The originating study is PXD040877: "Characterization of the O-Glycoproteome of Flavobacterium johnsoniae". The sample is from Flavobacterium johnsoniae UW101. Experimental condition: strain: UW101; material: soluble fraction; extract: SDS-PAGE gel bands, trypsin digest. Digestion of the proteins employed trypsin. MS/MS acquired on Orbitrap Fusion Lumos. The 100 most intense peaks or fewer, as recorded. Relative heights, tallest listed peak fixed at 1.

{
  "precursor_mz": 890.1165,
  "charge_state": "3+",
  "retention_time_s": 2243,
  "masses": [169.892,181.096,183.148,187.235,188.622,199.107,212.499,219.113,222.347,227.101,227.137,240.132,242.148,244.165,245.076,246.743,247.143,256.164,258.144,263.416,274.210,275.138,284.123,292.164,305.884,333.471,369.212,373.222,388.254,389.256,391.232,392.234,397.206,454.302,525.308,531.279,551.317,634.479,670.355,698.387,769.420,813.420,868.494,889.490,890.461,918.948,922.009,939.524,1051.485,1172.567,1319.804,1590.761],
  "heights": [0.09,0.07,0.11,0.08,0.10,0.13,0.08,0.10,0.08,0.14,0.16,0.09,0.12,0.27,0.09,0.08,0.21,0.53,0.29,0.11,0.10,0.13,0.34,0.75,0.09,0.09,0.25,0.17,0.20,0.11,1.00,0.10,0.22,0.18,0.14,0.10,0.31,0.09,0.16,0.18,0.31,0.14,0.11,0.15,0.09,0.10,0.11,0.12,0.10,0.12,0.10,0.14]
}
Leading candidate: YKVPEGLKYFC(cam)QSEAVAFYLQK
Confidence: strong
PTMs: carbamidomethylation on C11; Molecular formula: C126H186N28O34S; Calculated monoisotopic mass: 2667.3407 Da; Mass error: -4.9 ppm; Matched intensity: 55%; Cleavages seen: 9 of 21; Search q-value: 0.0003; Protein: Uroporphyrinogen-III synthase (Fjoh_0556, A5FMI7); Protein positions: 80-101; Species: Flavobacterium johnsoniae
Peaks accounted for: 199.11: int PE-CO; 219.11: int AF; 227.10: int PE; 242.15: int LQ; 258.14: y2-NH3; 275.14: b2-NH3; 284.12: int PEG; 292.16: b2; 373.22: b3-H2O; 388.25: y3; 389.26: y3 isotope; 391.23: b3; 392.23: b3 isotope; 397.21: int PEGL; 531.28: b9-NH3^2+; 551.32: y4; 698.39: y5; 769.42: y6; 868.49: y7; 939.52: y8; 1590.76: y13